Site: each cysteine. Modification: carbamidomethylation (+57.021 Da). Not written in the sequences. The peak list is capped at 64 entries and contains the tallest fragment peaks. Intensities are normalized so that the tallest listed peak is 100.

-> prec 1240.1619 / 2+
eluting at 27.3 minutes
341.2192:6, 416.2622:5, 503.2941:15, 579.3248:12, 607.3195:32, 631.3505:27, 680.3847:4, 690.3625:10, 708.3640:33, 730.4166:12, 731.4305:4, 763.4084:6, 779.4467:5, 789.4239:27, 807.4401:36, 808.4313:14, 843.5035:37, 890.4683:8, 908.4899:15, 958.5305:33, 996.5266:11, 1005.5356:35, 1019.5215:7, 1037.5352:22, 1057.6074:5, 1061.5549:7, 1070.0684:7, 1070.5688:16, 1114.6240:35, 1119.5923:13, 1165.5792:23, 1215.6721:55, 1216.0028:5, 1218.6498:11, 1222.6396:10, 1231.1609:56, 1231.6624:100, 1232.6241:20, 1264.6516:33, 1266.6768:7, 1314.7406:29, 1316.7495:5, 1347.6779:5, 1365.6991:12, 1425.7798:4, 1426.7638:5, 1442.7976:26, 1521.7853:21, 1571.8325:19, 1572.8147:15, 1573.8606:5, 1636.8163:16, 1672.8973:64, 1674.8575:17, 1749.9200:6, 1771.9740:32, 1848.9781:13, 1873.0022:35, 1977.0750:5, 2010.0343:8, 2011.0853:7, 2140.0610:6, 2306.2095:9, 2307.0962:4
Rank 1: LQVEHTVTEQVTGVDLVQSQLR (99%)
Modified residues: none | Formula: C106H179N31O37 | Intensity explained: 87% | Cleavages seen: 18 of 21 | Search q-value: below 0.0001 | Source protein: Pyruvate carboxylase (pyc, Q1D5L2) | Position in protein: 300-321 | Observed mass: 2478.309 Da | Order not fixed by the main ion series: L1-Q2, Q20-R22
Fragment ions:
b3: 341.2192
y3: 416.2622
y4: 503.2941
a5: 579.3248
b5: 607.3195
y5: 631.3505
b6-H2O: 690.3625
b6: 708.3640
y6: 730.4166
a7: 779.4467
b7-H2O: 789.4239
b7: 807.4401
y7: 843.5035
b8-H2O: 890.4683
b8: 908.4899
y8: 958.5305
y18-H2O^2+: 996.5266
y18^2+: 1005.5356
b9-H2O: 1019.5215
b9: 1037.5352
y9: 1057.6074
y19-NH3^2+: 1061.5549
y19^2+: 1070.0684
y19^2+ isotope: 1070.5688
y10: 1114.6240
y20^2+: 1119.5923
b10: 1165.5792
y11: 1215.6721
parent-H2O^2+: 1231.1609
parent-NH3^2+: 1231.6624
b11: 1264.6516
y12: 1314.7406
b12-H2O: 1347.6779
b12: 1365.6991
y13-NH3: 1425.7798
y13: 1442.7976
b14: 1521.7853
y14: 1571.8325
b15: 1636.8163
y15: 1672.8973
b16: 1749.9200
y16: 1771.9740
b17: 1848.9781
y17: 1873.0022
y18: 2010.0343

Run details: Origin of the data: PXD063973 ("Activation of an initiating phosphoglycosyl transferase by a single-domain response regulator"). The sample was obtained from Myxococcus xanthus DK 1622. Sample conditions: strain: DK1622 background; material: cells. The peptides come from proteins digested with trypsin. Instrument used: Orbitrap Exploris 480. Fragmentation used: HCD.